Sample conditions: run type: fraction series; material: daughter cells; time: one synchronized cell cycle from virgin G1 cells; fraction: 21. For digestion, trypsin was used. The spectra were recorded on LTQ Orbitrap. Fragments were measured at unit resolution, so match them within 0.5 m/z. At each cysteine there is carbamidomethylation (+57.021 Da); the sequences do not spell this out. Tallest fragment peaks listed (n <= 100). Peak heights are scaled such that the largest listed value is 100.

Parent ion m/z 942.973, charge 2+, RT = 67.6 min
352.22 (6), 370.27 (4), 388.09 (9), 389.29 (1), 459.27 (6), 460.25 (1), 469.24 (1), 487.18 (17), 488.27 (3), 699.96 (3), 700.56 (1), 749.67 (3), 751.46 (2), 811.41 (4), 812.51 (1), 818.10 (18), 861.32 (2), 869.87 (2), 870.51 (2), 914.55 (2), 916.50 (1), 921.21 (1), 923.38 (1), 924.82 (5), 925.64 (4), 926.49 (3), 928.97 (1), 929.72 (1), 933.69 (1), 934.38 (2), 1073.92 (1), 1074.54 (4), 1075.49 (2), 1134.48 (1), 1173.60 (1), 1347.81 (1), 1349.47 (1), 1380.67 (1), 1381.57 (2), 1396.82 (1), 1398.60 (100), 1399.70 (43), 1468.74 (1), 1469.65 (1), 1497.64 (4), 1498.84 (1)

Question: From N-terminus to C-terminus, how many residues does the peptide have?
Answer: Residue count: 17.

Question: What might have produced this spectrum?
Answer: YSHVPQVCYGSALQAAK[Label:13C(6)] [firm, 99%]

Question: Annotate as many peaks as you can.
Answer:
y10	1074.54
y13	1398.60
y13 2+	699.96
y14	1497.64
y14 2+	749.67
y15 2+	818.10
b3	388.09
b4	487.18
b7	811.41
b9	1134.48
b3-H2O	370.27
a4	459.27
b3 isotope	389.29
b4 isotope	488.27
b7 isotope	812.51
y10 isotope	1075.49
y13 isotope	1399.70
y14 isotope	1498.84

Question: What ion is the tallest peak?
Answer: Assignment for m/z 1398.60: y13, i.e. the last 13 residues (PQVCYGSALQAAK), charge 1+.